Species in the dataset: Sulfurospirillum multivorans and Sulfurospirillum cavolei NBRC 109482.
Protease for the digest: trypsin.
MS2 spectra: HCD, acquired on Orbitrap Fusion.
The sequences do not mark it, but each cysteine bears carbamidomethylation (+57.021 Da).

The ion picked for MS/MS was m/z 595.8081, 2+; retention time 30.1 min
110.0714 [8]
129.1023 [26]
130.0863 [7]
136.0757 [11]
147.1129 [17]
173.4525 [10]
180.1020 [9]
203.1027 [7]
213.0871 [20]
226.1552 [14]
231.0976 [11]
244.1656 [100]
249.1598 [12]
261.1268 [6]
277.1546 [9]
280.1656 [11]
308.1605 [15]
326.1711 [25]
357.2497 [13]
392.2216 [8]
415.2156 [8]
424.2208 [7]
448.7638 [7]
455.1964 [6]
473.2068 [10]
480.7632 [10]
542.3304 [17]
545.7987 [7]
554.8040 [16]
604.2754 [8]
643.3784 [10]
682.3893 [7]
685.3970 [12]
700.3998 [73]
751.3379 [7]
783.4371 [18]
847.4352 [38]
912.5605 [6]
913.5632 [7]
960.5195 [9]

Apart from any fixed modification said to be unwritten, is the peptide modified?
Reportable modification: yes; oxidation on M4.

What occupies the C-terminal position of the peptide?
Lysine, symbol K.

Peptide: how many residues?
The peptide is 11 residues long.

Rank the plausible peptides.
ETLM[Oxidation]GTGQLPK
Chance of being right: 99%

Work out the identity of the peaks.
m/z 129.1023: y1-H2O
m/z 130.0863: y1-NH3
m/z 147.1129: y1
m/z 203.1027: a2
m/z 213.0871: b2-H2O
m/z 226.1552: y2-H2O
m/z 231.0976: b2
m/z 244.1656: y2
m/z 261.1268: int(LM[Oxidation])
m/z 326.1711: b3-H2O
m/z 357.2497: y3
m/z 392.2216: y8-CH4SO^2
m/z 415.2156: y8-H2O^2
m/z 424.2208: y8^2
m/z 448.7638: y9-CH4SO^2
m/z 473.2068: b4-H2O
m/z 480.7632: y9^2
m/z 542.3304: y5
m/z 643.3784: y6
m/z 682.3893: y7-H2O
m/z 700.3998: y7
m/z 783.4371: y8-CH4SO
m/z 847.4352: y8
m/z 960.5195: y9

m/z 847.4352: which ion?
That peak, m/z 847.4352, is y8: the last 8 residues (MGTGQLPK), charge 1+.

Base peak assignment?
Peak at m/z 244.1656, assigned y2: the last 2 residues (PK), charge 1+.

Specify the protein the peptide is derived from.
Serine--tRNA ligase (serS, A0A2D3WJI3, Sulfurospirillum cavolei), residues 202 to 212; the same sequence is also encoded elsewhere (other genes: 1).